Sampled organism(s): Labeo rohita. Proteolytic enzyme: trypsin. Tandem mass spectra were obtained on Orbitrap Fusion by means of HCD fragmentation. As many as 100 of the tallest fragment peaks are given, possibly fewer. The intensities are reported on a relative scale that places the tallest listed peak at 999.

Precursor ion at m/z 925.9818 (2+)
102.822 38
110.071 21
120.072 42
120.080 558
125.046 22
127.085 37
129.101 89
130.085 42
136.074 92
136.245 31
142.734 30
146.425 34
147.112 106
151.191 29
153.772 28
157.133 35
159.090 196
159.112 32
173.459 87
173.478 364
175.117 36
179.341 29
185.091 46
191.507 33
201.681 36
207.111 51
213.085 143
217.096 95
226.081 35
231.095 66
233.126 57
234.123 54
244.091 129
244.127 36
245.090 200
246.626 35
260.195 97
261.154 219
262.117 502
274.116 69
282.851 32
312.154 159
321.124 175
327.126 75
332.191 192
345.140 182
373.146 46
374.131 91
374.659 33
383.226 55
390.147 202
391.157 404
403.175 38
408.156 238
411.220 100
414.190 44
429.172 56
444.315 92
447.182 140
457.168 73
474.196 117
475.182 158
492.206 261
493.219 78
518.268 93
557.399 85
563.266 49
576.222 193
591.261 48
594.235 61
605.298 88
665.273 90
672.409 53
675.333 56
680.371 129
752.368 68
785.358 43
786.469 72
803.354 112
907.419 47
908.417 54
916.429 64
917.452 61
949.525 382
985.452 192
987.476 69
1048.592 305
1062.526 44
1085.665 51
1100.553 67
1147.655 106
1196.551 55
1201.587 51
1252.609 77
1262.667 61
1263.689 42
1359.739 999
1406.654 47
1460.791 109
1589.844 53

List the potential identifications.
FNETPDVVYNDIALLK
Match confidence: 99%

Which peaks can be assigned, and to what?
147.112	y1
260.195	y2
444.315	y4
557.399	y5
786.469	y7
949.525	y8
1048.592	y9
1147.655	y10
1359.739	y12
680.371	y12(2+)
1460.791	y13
1589.844	y14
262.117	b2
391.157	b3
492.206	b4
803.354	b7
129.101	y1-18
130.085	y1-17
245.090	b2-17
373.146	b3-18
374.131	b3-17
474.196	b4-18
475.182	b4-17
234.123	a2
917.452	parent-17(2+)
185.091	int PD-28
213.085	int PD
226.081	int NE-18
231.095	int ET
244.091	int NE
312.154	int PDV
327.126	int NET-18
345.140	int NET
411.220	int PDVV
120.080	imm F
136.074	imm Y

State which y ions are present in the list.
y1, y2, y4, y5, y7, y8, y9, y10, y12, y13 and y14.